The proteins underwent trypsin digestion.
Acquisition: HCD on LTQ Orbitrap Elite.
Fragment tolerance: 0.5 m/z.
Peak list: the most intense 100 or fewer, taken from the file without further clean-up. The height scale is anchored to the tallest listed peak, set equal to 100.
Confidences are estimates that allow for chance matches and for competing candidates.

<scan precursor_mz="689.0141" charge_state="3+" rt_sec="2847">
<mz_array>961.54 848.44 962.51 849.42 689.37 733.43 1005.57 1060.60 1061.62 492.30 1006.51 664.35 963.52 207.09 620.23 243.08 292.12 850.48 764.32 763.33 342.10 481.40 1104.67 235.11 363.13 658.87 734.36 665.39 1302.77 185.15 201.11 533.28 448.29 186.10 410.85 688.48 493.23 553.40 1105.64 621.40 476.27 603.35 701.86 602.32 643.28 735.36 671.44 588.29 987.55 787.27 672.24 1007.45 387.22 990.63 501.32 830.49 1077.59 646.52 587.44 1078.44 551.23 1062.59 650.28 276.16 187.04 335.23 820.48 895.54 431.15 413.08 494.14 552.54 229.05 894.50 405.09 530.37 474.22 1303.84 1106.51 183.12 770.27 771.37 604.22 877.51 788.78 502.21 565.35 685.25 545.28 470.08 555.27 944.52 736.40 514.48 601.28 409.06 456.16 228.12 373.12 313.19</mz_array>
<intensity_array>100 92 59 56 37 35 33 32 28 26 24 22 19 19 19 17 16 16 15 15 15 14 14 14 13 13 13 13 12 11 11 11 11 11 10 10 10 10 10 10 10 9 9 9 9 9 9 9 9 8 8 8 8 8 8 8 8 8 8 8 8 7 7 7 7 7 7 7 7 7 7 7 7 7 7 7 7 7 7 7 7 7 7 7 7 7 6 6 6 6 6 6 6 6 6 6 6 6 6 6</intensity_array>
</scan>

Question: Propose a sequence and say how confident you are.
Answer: YAGALGMVGGQVIDLQSEEK
Confidence: almost certain
Lower-ranked matches: none

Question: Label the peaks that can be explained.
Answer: [(207.09, "a2"), (235.11, "b2"), (276.16, "y2"), (292.12, "b3"), (335.23, "a4"), (363.13, "b4"), (387.22, "y3-H2O"), (410.85, "b9 2+"), (448.29, "a5"), (474.22, "y4-H2O"), (476.27, "b5"), (481.40, "y8 2+"), (492.30, "y4"), (493.23, "y4 M+1"), (533.28, "b6"), (602.32, "y5-H2O"), (620.23, "y5"), (621.40, "y5 M+1"), (664.35, "b7"), (665.39, "b7 M+1"), (701.86, "y13 2+"), (733.43, "y6"), (734.36, "y6 M+1"), (763.33, "b8"), (820.48, "b9"), (830.49, "y7-H2O"), (848.44, "y7"), (849.42, "y7 M+1"), (877.51, "b10"), (895.54, "b18 2+"), (944.52, "y8-NH3"), (961.54, "y8"), (962.51, "y8 M+1"), (987.55, "b11-H2O"), (1005.57, "b11"), (1006.51, "b11 M+1"), (1060.60, "y9"), (1104.67, "b12"), (1105.64, "b12 M+1"), (1302.77, "y12"), (1303.84, "y12 M+1")]

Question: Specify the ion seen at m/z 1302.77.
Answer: m/z 1302.77 is due to y12, that is, the last 12 residues (GGQVIDLQSEEK), charge 1+.